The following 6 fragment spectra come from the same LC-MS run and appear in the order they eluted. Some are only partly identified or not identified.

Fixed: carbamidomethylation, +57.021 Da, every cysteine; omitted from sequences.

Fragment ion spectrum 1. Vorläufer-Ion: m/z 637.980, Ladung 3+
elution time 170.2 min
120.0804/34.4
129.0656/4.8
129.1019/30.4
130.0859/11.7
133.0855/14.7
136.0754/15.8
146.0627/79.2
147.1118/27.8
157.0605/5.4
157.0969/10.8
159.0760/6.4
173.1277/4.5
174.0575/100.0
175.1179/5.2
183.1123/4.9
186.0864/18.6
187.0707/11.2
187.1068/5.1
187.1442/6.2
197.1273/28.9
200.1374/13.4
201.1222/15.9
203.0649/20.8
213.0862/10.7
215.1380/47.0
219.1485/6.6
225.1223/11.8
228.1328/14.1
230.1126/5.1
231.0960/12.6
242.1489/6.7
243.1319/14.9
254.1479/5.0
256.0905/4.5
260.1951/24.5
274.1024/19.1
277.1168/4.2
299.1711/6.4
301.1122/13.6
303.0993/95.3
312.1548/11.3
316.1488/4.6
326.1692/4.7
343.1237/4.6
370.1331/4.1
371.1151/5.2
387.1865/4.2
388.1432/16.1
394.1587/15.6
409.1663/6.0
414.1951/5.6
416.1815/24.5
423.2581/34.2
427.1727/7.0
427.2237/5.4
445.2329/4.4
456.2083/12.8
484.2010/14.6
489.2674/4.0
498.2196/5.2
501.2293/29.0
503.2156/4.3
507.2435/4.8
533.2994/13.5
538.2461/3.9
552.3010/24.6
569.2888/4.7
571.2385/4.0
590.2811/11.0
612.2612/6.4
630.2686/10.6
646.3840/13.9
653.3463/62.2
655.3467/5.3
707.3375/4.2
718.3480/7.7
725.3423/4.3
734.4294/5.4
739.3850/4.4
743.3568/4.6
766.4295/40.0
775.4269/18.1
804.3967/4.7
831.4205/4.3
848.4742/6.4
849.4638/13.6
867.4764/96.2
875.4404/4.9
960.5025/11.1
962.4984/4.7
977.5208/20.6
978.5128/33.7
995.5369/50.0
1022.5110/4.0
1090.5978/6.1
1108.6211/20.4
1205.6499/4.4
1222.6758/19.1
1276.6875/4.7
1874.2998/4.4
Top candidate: (carb)-MELSDANLQTLTEYLK
How sure: 99%
Backbone bonds with an ion: 9 of 15
Labelled peaks: [(129.10, "y1-H2O"), (130.09, "y1-NH3"), (136.08, "immonium Y"), (147.11, "y1"), (256.09, "internal-SDA-H2O"), (260.20, "y2"), (274.10, "internal-SDA"), (299.17, "internal-ANL"), (301.11, "internal-DAN"), (316.15, "internal-LSD"), (387.19, "internal-LSDA"), (388.14, "internal-SDAN"), (394.16, "internal-TEY"), (414.20, "internal-DANL"), (423.26, "y3"), (489.27, "y8-H2O++"), (507.24, "internal-LTEY"), (552.30, "y4"), (653.35, "y5"), (766.43, "y6"), (849.46, "y7-H2O"), (867.48, "y7"), (977.52, "y8-H2O"), (978.51, "y8-NH3"), (995.54, "y8"), (1108.62, "y9")]

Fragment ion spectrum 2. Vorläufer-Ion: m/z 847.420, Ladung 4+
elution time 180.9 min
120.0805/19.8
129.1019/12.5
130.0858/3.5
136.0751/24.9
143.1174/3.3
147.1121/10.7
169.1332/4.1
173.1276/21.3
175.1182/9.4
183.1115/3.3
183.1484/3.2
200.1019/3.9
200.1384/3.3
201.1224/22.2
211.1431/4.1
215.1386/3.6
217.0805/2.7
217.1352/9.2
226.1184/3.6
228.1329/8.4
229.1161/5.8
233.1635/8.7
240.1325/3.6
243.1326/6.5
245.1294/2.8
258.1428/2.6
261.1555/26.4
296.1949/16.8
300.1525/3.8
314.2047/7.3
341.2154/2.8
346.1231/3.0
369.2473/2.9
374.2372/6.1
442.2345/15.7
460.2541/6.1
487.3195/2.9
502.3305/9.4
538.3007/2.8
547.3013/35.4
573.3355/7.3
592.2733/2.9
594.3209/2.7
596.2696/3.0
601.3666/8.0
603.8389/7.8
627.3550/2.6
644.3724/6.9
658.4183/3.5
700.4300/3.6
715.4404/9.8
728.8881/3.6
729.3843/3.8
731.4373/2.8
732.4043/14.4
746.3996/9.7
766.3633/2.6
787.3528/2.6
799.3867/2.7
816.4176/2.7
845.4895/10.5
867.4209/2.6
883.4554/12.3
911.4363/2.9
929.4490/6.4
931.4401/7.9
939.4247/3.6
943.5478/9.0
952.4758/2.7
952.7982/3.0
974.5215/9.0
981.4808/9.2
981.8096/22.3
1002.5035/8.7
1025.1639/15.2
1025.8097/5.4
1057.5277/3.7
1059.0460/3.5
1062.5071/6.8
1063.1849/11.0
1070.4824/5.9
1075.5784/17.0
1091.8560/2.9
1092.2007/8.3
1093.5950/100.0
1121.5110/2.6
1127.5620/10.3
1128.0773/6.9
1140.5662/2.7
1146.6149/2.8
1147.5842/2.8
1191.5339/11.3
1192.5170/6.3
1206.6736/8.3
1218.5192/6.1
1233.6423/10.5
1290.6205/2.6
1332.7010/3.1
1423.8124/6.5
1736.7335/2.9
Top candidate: LSIMSEEELTHIFGDLDSYIPLHEDLLTR
How sure: 99%
Backbone bonds with an ion: 15 of 28
Labelled peaks: [(120.08, "immonium F"), (136.08, "immonium Y"), (173.13, "a2"), (175.12, "y1"), (183.11, "b2-H2O"), (183.15, "internal-IP-CO"), (201.12, "b2"), (211.14, "internal-IP"), (215.14, "internal-LT"), (217.08, "internal-SE"), (217.14, "internal-IM-CO"), (229.12, "internal-DL"), (243.13, "internal-EL"), (245.13, "internal-IM"), (296.19, "b3-H2O"), (314.20, "b3"), (346.12, "internal-SEE"), (442.23, "y7++"), (502.33, "y4"), (538.30, "y9-H2O++"), (547.30, "y9++"), (592.27, "internal-PLHED"), (603.84, "y10++"), (728.89, "y12++"), (729.38, "y6-NH3"), (746.40, "y6"), (883.46, "y7"), (952.48, "y24+++"), (981.48, "y25+++"), (981.81, "y25+++ 13C"), (1002.50, "y17++"), (1025.16, "y26+++"), (1059.05, "y18++"), (1075.58, "y9-H2O"), (1091.86, "y28+++"), (1093.60, "y9"), (1127.56, "y19++"), (1206.67, "y10")]

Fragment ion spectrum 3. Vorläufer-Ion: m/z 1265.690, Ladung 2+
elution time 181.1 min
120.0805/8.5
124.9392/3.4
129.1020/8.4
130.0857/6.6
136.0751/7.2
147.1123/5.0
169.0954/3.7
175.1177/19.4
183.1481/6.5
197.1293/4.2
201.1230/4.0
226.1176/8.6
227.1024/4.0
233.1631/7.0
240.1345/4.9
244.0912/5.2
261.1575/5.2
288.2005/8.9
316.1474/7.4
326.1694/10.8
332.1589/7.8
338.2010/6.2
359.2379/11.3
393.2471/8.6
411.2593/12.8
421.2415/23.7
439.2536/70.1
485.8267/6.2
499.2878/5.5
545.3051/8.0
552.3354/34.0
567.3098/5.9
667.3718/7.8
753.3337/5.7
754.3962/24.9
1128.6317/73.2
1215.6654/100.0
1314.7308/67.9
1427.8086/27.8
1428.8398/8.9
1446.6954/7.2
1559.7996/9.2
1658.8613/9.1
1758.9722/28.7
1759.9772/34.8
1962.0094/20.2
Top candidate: QITIIDSPSFIVSPLNSSSALALR as its M+1 isotope
How sure: 45%
Also possible: Q(deam)ITIIDSPSFIVSPLNSSSALALR (45%)
A deamidated peptide is hard to tell from a heavier isotope of the unmodified one.
Labelled peaks (first sequence): [(120.08, "immonium F"), (175.12, "y1"), (233.16, "internal-FI-CO"), (261.16, "internal-FI"), (288.20, "y2"), (316.15, "internal-IDS"), (326.17, "b3-NH3"), (332.16, "internal-PSF"), (359.24, "y3"), (439.25, "b4-NH3"), (552.34, "b5-NH3"), (667.37, "b6-NH3"), (754.40, "b7-NH3"), (1128.63, "y11"), (1215.67, "b11"), (1314.73, "b12"), (1427.81, "y14"), (1758.97, "y17"), (1759.98, "y17 13C")]

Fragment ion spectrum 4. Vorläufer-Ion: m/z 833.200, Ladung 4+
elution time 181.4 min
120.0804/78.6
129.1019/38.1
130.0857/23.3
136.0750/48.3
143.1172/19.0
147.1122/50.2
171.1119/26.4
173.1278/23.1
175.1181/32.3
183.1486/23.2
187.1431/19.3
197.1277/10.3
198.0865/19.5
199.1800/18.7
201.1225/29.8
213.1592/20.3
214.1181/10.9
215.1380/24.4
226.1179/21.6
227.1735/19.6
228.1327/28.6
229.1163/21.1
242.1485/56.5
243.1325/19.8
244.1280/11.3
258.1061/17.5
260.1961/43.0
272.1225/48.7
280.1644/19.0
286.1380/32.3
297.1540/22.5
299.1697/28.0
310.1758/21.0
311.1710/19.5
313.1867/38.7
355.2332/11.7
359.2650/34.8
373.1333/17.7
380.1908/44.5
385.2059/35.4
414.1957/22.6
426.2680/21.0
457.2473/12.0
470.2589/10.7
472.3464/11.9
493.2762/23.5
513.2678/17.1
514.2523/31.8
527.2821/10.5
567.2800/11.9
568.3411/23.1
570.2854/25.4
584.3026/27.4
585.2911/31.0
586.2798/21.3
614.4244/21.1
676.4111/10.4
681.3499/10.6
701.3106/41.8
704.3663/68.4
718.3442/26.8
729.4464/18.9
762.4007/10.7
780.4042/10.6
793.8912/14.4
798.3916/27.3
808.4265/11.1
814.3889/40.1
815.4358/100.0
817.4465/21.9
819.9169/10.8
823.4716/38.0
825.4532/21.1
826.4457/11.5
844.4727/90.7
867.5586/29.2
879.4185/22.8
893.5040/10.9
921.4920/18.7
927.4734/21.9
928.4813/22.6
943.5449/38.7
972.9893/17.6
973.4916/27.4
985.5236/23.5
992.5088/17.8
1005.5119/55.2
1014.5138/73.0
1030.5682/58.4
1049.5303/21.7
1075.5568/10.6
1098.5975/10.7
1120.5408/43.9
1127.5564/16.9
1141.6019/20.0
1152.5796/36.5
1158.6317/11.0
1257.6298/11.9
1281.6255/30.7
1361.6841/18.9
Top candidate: VADNLAIQLAAVTEDKYEILQSVDDAAIVIK as its M+1 isotope
How sure: 90%
Backbone bonds with an ion: 17 of 30
Labelled peaks: [(129.10, "y1-H2O"), (130.09, "y1-NH3"), (136.08, "immonium Y"), (143.12, "a2"), (147.11, "y1"), (171.11, "b2"), (242.15, "internal-AAV"), (258.11, "internal-DAA"), (260.20, "y2"), (286.14, "b3"), (299.17, "internal-NLA"), (313.19, "internal-AIQ"), (355.23, "internal-IQL"), (359.27, "y3"), (373.13, "internal-DDAA"), (414.20, "internal-ADNL"), (426.27, "internal-LAIQ"), (472.35, "y4"), (513.27, "b5"), (567.28, "b6-NH3"), (584.30, "b6"), (614.42, "y6"), (729.45, "y7"), (808.43, "b8-NH3"), (825.45, "b8"), (844.47, "y8"), (921.49, "b9-NH3"), (943.54, "y9"), (972.99, "b18++"), (973.49, "b18++ 13C"), (1030.57, "y10"), (1075.56, "y19++"), (1141.60, "y11-NH3"), (1158.63, "y11")]

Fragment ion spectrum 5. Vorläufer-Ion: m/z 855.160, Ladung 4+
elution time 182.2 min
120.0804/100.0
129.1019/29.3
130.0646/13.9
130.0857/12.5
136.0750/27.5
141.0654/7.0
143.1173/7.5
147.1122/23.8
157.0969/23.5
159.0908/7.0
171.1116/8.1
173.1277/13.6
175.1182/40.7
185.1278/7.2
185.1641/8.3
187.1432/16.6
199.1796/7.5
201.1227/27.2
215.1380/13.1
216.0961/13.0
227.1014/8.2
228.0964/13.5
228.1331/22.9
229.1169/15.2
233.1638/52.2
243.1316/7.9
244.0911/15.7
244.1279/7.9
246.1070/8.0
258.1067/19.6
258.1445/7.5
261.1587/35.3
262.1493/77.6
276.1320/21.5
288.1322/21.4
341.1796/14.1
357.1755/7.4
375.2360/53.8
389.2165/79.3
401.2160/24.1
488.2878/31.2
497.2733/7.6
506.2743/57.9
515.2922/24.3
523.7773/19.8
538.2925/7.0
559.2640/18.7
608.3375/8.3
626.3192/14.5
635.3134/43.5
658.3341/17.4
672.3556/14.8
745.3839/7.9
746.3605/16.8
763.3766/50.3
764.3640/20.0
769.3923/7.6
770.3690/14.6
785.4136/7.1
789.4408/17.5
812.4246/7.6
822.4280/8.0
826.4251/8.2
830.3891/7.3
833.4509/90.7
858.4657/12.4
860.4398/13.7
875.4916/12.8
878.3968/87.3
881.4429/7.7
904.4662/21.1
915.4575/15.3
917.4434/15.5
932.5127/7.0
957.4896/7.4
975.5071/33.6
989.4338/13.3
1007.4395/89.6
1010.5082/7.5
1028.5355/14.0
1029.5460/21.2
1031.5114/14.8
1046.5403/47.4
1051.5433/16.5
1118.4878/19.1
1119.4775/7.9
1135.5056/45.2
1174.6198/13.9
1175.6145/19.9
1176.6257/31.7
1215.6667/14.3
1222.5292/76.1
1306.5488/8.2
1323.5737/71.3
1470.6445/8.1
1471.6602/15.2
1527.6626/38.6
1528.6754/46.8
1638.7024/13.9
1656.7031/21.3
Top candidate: LFQVSTLDAALSGTLSGVEGFTSQEDQEMLSR as its M+1 isotope
How sure: 90%
Backbone bonds with an ion: 21 of 31
Labelled peaks: [(120.08, "immonium F"), (129.10, "internal-GV-CO"), (157.10, "internal-GV"), (173.13, "internal-LS-CO"), (175.12, "y1"), (185.13, "internal-AL"), (187.14, "internal-TL-CO"), (201.12, "internal-LS"), (215.14, "internal-TL"), (216.10, "internal-SQ"), (228.10, "internal-SGT-H2O"), (228.13, "internal-QV"), (229.12, "internal-LD"), (233.16, "a2"), (244.09, "internal-DQ"), (244.13, "internal-SGV"), (246.11, "internal-SGT"), (258.11, "internal-QE"), (258.14, "internal-LSG"), (261.16, "b2"), (262.15, "y2"), (276.13, "internal-FQ"), (375.24, "y3"), (389.22, "b3"), (488.29, "b4"), (506.27, "y4"), (635.31, "y5"), (763.38, "y6"), (789.44, "b7"), (878.40, "y7"), (904.47, "b8"), (957.49, "b9-H2O"), (975.51, "b9"), (989.43, "y8-H2O"), (1007.44, "y8"), (1028.54, "b10-H2O"), (1029.55, "b10-H2O 13C"), (1046.54, "b10"), (1135.51, "y9"), (1222.53, "y10"), (1306.55, "y11-NH3"), (1323.57, "y11"), (1470.64, "y12"), (1471.66, "y12 13C"), (1527.66, "y13"), (1528.68, "y13 13C"), (1638.70, "y14-H2O"), (1656.70, "y14")]

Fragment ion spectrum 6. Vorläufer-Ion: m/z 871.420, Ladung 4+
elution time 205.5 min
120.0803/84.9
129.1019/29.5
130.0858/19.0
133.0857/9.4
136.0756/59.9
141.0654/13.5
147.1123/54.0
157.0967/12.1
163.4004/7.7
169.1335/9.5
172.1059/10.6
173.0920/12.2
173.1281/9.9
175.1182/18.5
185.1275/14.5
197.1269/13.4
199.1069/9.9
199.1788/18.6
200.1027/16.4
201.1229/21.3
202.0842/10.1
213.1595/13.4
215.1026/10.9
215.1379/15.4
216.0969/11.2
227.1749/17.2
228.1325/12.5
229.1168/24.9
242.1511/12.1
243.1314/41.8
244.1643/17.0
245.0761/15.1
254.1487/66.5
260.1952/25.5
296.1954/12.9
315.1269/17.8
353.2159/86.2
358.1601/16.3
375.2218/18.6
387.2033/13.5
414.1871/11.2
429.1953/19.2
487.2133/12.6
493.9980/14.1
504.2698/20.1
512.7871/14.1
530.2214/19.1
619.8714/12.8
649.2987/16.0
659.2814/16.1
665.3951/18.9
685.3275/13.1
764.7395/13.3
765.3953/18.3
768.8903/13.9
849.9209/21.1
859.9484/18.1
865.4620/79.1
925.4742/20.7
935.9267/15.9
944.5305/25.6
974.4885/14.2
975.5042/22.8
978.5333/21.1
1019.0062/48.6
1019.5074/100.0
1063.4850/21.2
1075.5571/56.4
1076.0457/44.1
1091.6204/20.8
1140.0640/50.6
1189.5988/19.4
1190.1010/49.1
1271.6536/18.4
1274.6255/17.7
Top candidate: (carb)-GVDNTFADELVELSTALEHQEYITFLEDLK
How sure: 90%
Backbone bonds with an ion: 14 of 29
Labelled peaks: [(120.08, "immonium F"), (129.10, "y1-H2O"), (130.09, "y1-NH3"), (136.08, "immonium Y"), (147.11, "y1"), (172.11, "a2"), (200.10, "b2"), (260.20, "y2"), (315.13, "b3"), (358.16, "internal-DEL"), (375.22, "y3"), (429.20, "internal-ADEL"), (504.27, "y4"), (530.22, "b5"), (659.28, "b6-H2O"), (865.46, "y7"), (975.50, "y16++"), (978.53, "y8"), (1019.01, "y17++"), (1019.51, "y17++ 13C"), (1075.56, "y18++"), (1140.06, "y19++"), (1189.60, "y20++"), (1190.10, "y20++ 13C")]

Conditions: Taxon: Homo sapiens. Sample conditions: run type: fraction series; strain: HEK293; material: cells; dose: 1 mg peptide; fraction: 01. Proteins were cut into peptides with trypsin. Precursors were fragmented using HCD.